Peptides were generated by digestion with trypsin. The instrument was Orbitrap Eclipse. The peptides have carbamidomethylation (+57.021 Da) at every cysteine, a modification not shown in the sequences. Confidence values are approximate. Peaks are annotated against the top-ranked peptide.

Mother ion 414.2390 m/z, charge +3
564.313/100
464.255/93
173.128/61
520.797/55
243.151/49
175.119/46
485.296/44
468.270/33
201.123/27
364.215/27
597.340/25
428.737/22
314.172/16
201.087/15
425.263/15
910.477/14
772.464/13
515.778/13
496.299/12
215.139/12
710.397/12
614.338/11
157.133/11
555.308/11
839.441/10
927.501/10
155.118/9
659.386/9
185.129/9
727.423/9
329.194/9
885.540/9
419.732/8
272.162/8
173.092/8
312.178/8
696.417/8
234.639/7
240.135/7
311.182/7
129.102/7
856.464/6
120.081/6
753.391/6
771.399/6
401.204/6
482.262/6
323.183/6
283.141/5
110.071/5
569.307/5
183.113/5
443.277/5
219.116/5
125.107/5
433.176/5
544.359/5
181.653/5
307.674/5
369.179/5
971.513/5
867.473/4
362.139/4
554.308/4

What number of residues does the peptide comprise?
The peptide has 11 residues.

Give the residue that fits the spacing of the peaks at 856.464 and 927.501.
The gap equals 71.037 and corresponds to alanine (A), which has a residue mass of 71.037.

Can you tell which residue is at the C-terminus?
Arginine [R].

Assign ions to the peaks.
y10^2 = 564.313, y8^2 = 464.255, a2 = 173.128, y9^2 = 520.797, y4^2 = 243.151, y1 = 175.119, y4 = 485.296, y4-NH3 = 468.270, b2 = 201.123, y6^2 = 364.215, y7^2 = 428.737, int. IAE = 314.172, int. AE = 201.087, y6-NH3 = 710.397, y5 = 614.338, int. IA-CO = 157.133, y10-H2O^2 = 555.308, y7-NH3 = 839.441, y8 = 927.501, int. IA = 185.129, y6 = 727.423, y7-H2O^2 = 419.732, int. SIA = 272.162, int. AE-CO = 173.092, y4-NH3^2 = 234.639, int. PGR = 311.182, y7 = 856.464, int. SIAE = 401.204, b2-H2O = 183.113, y5^2 = 307.674

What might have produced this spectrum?
LSIAELEPGRR
Est. probability: 0.99
Apparently also in the isolation window: M(ox)VDALVTALHR, charge 3, m/z 414.56; its peaks: y2 = 312.178, b3 = 362.139, y3 = 425.263, b4 = 433.176, y4 = 496.299, y6 = 696.417